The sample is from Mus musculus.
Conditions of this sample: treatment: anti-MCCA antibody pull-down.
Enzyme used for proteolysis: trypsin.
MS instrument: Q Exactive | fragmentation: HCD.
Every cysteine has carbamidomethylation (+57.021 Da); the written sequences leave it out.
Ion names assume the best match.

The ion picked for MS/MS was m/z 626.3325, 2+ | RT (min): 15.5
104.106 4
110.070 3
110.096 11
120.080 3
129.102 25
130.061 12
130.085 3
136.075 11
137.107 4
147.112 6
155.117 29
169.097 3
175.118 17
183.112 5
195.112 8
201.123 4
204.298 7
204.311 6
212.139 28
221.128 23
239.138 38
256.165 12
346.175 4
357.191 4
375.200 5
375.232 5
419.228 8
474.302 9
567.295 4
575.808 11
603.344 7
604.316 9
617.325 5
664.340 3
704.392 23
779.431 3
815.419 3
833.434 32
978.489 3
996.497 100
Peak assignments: [(175.118, "y1 +R"), (375.232, "y3 +SL"), (474.302, "y4 +V"), (603.344, "y5 +E"), (704.392, "y6 +T"), (833.434, "y7 +E"), (996.497, "y8 +Y"), (256.165, "b2 +(+26)-TK"), (419.228, "b3 +Y"), (815.419, "y7-H2O"), (978.489, "y8-H2O"), (239.138, "b2-NH3"), (617.325, "precursor-H2O 2+"), (183.112, "int. SL-H2O"), (201.123, "int. SL"), (136.075, "imm Y")]
Plausible peptides:
1. (+26)-TKYETEVSLR (outside chance)
Precursor neutral mass: 1250.650 Da